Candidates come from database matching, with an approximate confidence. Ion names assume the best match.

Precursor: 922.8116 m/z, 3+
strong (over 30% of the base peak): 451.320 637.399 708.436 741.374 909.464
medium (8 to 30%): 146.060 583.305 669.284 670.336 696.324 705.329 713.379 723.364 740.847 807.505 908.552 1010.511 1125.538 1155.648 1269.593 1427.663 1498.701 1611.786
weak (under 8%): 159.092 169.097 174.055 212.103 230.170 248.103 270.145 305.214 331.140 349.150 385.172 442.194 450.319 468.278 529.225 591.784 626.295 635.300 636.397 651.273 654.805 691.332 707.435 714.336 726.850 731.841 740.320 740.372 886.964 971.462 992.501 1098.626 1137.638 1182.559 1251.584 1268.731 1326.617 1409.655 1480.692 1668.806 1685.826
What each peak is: y1+ +K[+304.2071] 451.32, y2+ +W 637.40, y3+ +A 708.44, y4+ +V 807.51, y5+ +T 908.55, y6+ +W[+3.9949] 1098.63, y7+ +G 1155.65, y8+ +L 1268.73, b1+ +[+304.2071]-Y 468.28, b2+ +D 583.31, b3+ +S 670.34, b4+ +A 741.37, b6+ +PA 909.46, b7+ +T 1010.51, b8+ +D 1125.54, b9+ +G 1182.56, b10+ +S 1269.59, b11+ +G 1326.62, b12+ +T 1427.66, b13+ +A 1498.70, b14+ +L 1611.79, b15+ +G 1668.81, y7-H2O+ 1137.64, b4-H2O+ 723.36, b7-H2O+ 992.50, b10-H2O+ 1251.58, b12-H2O+ 1409.66, b13-H2O+ 1480.69, a4+ 713.38, int AP 169.10, int GW[+3.9949] 248.10, int PAT 270.15, int GW[+3.9949]T-H2O 331.14, int GW[+3.9949]T 349.15, int PATD 385.17, int PATDG 442.19, int PATDGS 529.23, immonium W 159.09, cleaved tag 305.21
Shortlist:
- [+304.2071]-YDSAPATDGSGTALGW[+3.9949]TVAWK[+304.2071] [0.90]
Formula: C112[13C]14H190N26[15N]4O39 | Monoisotopic mass: 2765.4158 Da | Intensity explained: 81% | Organism: Streptomyces avidinii | Observed mass: 2765.413 Da | Stretches of unproven order: P5-A6

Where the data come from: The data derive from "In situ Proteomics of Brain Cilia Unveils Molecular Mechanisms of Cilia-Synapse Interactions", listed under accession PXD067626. Sample origin: Mus musculus. Sample details: extract: streptavidin-enriched biotinylated proteins; fraction: fraction 9. The peptides come from proteins digested with trypsin. Peptides were fragmented with HCD.